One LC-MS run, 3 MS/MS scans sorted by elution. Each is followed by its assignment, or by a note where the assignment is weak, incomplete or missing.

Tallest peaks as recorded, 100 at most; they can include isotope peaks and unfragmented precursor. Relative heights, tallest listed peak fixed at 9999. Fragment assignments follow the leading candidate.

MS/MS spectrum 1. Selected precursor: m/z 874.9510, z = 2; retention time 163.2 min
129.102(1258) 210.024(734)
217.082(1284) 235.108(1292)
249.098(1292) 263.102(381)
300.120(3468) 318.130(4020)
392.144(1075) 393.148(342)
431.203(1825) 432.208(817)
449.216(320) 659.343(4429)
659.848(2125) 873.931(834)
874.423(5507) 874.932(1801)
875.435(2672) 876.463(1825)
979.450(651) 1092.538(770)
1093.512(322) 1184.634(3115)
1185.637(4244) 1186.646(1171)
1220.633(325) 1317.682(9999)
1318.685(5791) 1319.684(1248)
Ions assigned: 1220.633 y12 | 1317.682 y13 | 659.343 y13²⁺ | 217.082 b2 | 318.130 b3 | 300.120 b3-H2O | 659.848 y13²⁺ iso1 | 1318.685 y13 iso1 | 1319.684 y13 iso2
Assignment: TDTLPGSTVSMEVALAR via the M+1 peak
Confidence: 0.90
Protein's organism: Pseudomonas putida
Measured neutral mass: 1747.887 Da (M+1 peak)

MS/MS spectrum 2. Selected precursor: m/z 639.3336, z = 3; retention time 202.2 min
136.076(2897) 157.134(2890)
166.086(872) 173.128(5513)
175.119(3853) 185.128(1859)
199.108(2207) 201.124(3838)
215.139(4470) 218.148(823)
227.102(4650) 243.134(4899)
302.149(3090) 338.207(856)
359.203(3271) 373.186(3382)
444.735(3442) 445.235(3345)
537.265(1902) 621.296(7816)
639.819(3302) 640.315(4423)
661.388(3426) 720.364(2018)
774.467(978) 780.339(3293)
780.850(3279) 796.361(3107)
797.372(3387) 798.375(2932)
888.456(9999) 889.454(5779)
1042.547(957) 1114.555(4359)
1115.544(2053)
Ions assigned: 175.119 y1 | 359.203 y3 | 621.296 y5 | 720.364 y6 | 888.456 y8 | 444.735 y8²⁺ | 1114.555 y10 | 243.134 b2 | 302.149 y5-H2O²⁺ | 338.207 b3-H2O | 215.139 a2 | 157.134 internal LA-CO | 185.128 internal LA | 199.108 internal PE-CO | 227.102 internal PE | 373.186 internal APFG | 445.235 y8²⁺ iso1 | 889.454 y8 iso1
Assignment: ELLAPFGAPEPAVFDSPR via the M+3 peak
Confidence: 0.90
Protein's organism: Pseudomonas putida
Measured neutral mass: 1914.979 Da (M+3 peak)

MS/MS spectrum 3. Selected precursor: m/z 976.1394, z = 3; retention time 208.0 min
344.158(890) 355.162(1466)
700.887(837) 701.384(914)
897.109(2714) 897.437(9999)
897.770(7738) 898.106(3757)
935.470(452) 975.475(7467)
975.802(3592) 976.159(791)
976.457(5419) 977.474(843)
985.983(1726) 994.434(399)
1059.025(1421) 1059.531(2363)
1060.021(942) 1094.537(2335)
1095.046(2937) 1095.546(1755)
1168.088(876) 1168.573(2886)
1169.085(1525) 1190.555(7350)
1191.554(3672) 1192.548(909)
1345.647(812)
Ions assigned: 701.384 y6 | 700.887 y12²⁺ | 1059.025 y18²⁺ | 1094.537 y19²⁺ | 1168.088 y20²⁺ | 897.109 y23³⁺ | 897.437 y23³⁺ iso1 | 897.770 y23³⁺ iso2 | 898.106 y23³⁺ iso3 | 1059.531 y18²⁺ iso1 | 1095.046 y19²⁺ iso1 | 1095.546 y19²⁺ iso2
Assignment: FSPEQFAFTHTDDLEPFRGVLGQER via the M+3 peak
Confidence: 0.35
Other contenders: FSPEQFAFTHTDDLEPFRGVLGQ[Deamidated]ER via the M+2 peak (prob. 0.20); FSPEQ[Deamidated]FAFTHTDDLEPFRGVLGQER via the M+2 peak (prob. 0.05)
Measured neutral mass: 2925.396 Da (M+3 peak)

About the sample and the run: The sample comes from Pseudomonas putida KT2440. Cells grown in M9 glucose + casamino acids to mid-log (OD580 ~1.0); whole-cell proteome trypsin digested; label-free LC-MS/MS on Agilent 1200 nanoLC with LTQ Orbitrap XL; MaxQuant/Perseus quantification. Conditions of this sample: strain: PaW85 (KT2440 isogenic); material: whole cells; genotype: wild type; medium: M9 glucose + casamino acids; time: mid-log phase. enzyme=trypsin. Spectrometer: LTQ Orbitrap XL.